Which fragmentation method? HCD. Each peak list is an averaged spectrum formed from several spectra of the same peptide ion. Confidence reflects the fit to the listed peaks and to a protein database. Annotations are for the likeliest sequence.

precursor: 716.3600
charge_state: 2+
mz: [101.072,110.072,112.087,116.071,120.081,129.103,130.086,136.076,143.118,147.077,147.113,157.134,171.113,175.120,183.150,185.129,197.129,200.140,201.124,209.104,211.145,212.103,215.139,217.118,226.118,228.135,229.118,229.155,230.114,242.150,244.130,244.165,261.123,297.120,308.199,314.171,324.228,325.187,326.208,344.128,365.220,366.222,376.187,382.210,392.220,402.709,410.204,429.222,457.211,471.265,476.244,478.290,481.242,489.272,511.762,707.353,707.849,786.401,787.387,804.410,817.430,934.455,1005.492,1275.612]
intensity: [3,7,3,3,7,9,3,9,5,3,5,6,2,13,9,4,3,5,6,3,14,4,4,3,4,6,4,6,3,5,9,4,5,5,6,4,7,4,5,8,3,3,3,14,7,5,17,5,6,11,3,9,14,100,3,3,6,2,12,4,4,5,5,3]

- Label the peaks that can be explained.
  101.072 imm(Q), 112.087 imm(R-NH3), 120.081 imm(F), 175.120 y1, 212.103 a2, 242.150 int GIA, 297.120 b3, 382.210 a4, 402.709 y6++, 410.204 b4, 476.244 y7++, 478.290 y3, 481.242 b5, 511.762 y8++, 707.353 y5, 707.849 precursor-NH3++, 786.401 y6-H2O, 787.387 y6-NH3, 804.410 y6, 934.455 y7-NH3, 1005.492 y8-NH3

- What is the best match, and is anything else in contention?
  E(-18.01)QGIAFPNDFRR 99%

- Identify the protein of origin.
  Lysine--tRNA ligase (lysS, P0A8N3), residues 31 to 42.